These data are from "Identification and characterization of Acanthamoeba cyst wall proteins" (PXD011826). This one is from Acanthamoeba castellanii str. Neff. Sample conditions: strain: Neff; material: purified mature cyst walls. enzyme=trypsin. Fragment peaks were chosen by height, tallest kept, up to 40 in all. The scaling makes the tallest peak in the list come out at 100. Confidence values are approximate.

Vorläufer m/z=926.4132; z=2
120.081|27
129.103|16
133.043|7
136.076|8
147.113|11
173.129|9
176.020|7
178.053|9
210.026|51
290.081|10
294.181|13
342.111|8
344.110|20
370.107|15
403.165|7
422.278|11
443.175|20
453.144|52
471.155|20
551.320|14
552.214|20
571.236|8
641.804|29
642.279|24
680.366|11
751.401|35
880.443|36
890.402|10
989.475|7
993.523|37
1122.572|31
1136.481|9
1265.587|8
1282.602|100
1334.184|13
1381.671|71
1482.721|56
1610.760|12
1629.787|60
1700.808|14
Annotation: 147.113 = y1; 294.181 = y2; 422.278 = y3; 551.320 = y4; 680.366 = y5; 751.401 = y6; 880.443 = y7; 993.523 = y8; 1122.572 = y9; 1282.602 = y10; 641.804 = y10++; 1381.671 = y11; 1482.721 = y12; 1629.787 = y13; 370.107 = b3; 471.155 = b4; 129.103 = y1-H2O; 453.144 = b4-H2O; 552.214 = b5-H2O; 342.111 = a3; 290.081 = internal C[Carbamidomethyl]E; 403.165 = internal C[Carbamidomethyl]EL; 120.081 = imm(F); 133.043 = imm(C(cam))
Proposed peptides:
1) C[Trioxidation]AFTVC[Carbamidomethyl]ELEAEEKFK, probability 0.90
Calculated monoisotopic mass: 1850.8067 Da; Precursor mass error: +2.8 ppm; Protein: Choice-of-anchor A domain-containing protein (ACA1_164810, L8GRM4); Position in protein: 164-178; Taxon: Acanthamoeba castellanii; Measured neutral mass: 1850.812 Da